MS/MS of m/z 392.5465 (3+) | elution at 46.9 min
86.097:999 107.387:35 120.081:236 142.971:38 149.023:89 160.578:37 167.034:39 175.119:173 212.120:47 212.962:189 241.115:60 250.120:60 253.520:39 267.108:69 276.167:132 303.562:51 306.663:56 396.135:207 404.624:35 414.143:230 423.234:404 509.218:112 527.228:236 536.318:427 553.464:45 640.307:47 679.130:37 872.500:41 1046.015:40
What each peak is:
175.119: y1 +R
276.167: y2 +T
423.234: y3 +F
212.120: y3++
536.318: y4 +L
267.108: b2 +EH
414.143: b3 +M(ox)
527.228: b4 +I
640.307: b5 +L
396.135: b3-H2O
509.218: b4-H2O
86.097: imm(L/I)
120.081: imm(F)
Peptide matches:
- EHM(ox)ILLFTR (0.99)
Modifications: oxidation on M3 | Calculated mass: 1174.6169 Da | Precursor mass error: +0.7 ppm | Matched intensity: 79% | Bond coverage: 7 of 8 | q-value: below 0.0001 | Source protein: AIG1-type G domain-containing protein (LOC768255, A0A3Q1MAF9) | Taxon: Bos taurus

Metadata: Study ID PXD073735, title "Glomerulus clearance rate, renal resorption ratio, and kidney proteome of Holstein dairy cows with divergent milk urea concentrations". The sample material stems from Bos taurus. Sample details: strain: German Holstein; material: kidney cortex and medulla; medium: total mixed ration, 15% crude protein. Protease used: trypsin. Data were collected on Q Exactive HF.